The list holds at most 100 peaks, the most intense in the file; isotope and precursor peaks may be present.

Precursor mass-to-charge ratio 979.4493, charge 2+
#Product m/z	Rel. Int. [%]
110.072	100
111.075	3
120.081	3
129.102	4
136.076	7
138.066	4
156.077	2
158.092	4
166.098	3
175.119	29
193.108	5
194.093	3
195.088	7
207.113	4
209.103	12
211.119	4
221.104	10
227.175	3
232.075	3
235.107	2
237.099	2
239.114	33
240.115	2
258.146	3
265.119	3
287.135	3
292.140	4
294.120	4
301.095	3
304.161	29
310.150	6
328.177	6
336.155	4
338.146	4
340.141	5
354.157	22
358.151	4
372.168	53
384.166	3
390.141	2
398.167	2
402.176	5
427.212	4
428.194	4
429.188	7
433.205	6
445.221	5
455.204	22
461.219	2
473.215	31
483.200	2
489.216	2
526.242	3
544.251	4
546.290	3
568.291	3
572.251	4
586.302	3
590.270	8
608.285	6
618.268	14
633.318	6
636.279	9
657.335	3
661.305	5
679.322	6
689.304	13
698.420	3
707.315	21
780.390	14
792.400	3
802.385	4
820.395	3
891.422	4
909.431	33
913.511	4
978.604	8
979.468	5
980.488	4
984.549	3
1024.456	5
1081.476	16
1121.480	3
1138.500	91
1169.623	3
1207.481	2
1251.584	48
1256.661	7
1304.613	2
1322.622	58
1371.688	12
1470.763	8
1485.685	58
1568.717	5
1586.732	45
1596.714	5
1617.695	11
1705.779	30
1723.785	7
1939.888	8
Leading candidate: YAHTYAIGGDEFSIEER
Chance of being right: 99%
Modified residues: none | Formula: C87H124N22O30 | Error: -0.7 ppm | Backbone bonds with an ion: 15 of 16 | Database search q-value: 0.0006 | Neutral mass: 1956.884 Da | Stretches of unproven order: Y1-A2
Annotated peaks:
110.072	H immonium
1138.500	y_10
1322.622	y_12
1485.685	y_13
372.168	b_3
1251.584	y_11
1586.732	y_14
909.431	y_7
239.114	internal HT
473.215	b_4
1705.779	y_15-H2O
175.119	y_1
304.161	y_2
455.204	b_4-H2O
354.157	b_3-H2O
707.315	b_6
1081.476	y_9
780.390	y_6
618.268	b_5-H2O
689.304	b_6-H2O
209.103	internal AH
221.104	internal HT-H2O
636.279	b_5
1723.785	y_15
136.076	Y immonium
608.285	a_5
633.318	y_5
679.322	a_6
310.150	internal AHT
433.205	y_3
445.221	a_4
1568.717	y_14-H2O
1024.456	y_8
402.176	internal HTY
336.155	internal TYA
207.113	a_2
292.140	internal AHT-H2O
802.385	b_7-H2O
211.119	internal HT-CO
891.422	y_7-H2O
158.092	y_1-NH3
111.075	H immonium iso1
384.166	internal HTY-H2O
820.395	b_7
265.119	internal TY
120.081	F immonium
1121.480	y_10-NH3
792.400	a_7
287.135	y_2-NH3
546.290	y_4
1304.613	y_12-H2O
235.107	b_2
240.115	internal HT iso1

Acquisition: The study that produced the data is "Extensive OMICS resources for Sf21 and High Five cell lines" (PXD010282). Species in the dataset: Spodoptera frugiperda and Trichoplusia ni. The sample: strain: Sf21; material: cells; extract: tryptic peptides, high pH reversed-phase prefractionated; method: MaxQuant Andromeda peak list, HCD FTMS. The digest was prepared with trypsin. The software merged each recognised isotope cluster into one peak at charge 1.